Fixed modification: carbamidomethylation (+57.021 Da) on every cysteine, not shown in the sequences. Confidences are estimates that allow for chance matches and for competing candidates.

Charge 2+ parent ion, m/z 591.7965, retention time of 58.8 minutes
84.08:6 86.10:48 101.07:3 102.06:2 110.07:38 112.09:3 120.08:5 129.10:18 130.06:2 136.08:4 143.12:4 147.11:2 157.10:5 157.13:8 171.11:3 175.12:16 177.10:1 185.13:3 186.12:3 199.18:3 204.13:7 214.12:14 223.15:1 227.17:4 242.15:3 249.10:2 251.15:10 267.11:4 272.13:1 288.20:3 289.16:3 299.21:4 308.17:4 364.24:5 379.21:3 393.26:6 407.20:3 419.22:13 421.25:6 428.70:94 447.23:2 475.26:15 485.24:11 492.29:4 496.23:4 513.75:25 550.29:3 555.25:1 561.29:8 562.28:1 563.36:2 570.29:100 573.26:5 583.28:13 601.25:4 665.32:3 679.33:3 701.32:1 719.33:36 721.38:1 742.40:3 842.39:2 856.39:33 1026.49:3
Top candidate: [Carbamyl]-LGIHEDSVNR, probability 85%
Formula: C48H79N17O18; Theoretical neutral mass: 1181.5789 Da; Explained intensity: 65%; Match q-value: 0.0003; Order not fixed by the main ion series: E5-D6, S7-V8
Labelled peaks: 428.70: y7(2+), 86.10: immonium L/I, 110.07: immonium H, 719.33: y6, 856.39: y7, 513.75: y9(2+), 129.10: a1, 175.12: y1, 475.26: y4, 214.12: b2, 583.28: parent-NH3(2+), 485.24: y8(2+), 251.15: int(IH), 573.26: y5-NH3, 157.10: b1, 267.11: int(HE), 496.23: b9-NH3(2+), 143.12: int(GI-CO), 299.21: a3, 308.17: int(GIH), 1026.49: y9, 186.12: a2, 171.11: int(GI), 112.09: immonium R-NH3, 289.16: y2, 102.06: immonium E, 249.10: int(HE-H2O), 223.15: int(IH-CO), 701.32: y6-H2O, 272.13: y2-NH3

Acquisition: In terms of species, the sample is from Nematostella vectensis. The proteins were cleaved with trypsin. Instrument used: Q Exactive. Fragmentation used: HCD.